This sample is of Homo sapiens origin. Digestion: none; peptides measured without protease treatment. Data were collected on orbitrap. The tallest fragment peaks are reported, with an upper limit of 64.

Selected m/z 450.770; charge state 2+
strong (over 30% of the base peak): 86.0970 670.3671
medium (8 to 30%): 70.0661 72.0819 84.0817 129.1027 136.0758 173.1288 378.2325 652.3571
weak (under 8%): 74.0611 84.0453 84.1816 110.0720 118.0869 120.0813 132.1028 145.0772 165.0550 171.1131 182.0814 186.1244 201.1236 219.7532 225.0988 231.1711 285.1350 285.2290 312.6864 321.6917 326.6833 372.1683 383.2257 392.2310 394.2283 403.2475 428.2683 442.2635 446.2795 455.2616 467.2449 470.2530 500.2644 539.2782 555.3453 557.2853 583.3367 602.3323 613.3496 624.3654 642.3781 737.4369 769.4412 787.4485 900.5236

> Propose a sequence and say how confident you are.
LGKFHSIV
Assignment confidence: 0.99
Next best: none in contention

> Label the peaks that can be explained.
118.0869: y1; 231.1711: y2; 455.2616: y4; 602.3323: y5; 787.4485: y7; 394.2283: y7 2+; 171.1131: b2; 446.2795: b4; 583.3367: b5; 670.3671: b6; 392.2310: b7 2+; 769.4412: y7-H2O; 428.2683: b4-H2O; 652.3571: b6-H2O; 326.6833: b6-H2O 2+; 383.2257: b7-H2O 2+; 555.3453: a5; 642.3781: a6; 173.1288: internal SI-CO; 186.1244: internal GK; 201.1236: internal SI; 225.0988: internal HS; 285.1350: internal FH; 372.1683: internal FHS; 470.2530: internal GKFH; 500.2644: internal KFHS; 72.0819: imm(V); 84.0817: imm(K-NH3); 86.0970: imm(L/I); 110.0720: imm(H); 120.0813: imm(F)

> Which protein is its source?
Nucleolar protein 56 (NOP56, O00567), residues 39 to 46.

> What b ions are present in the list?
b2, b4, b5, b6 and b7.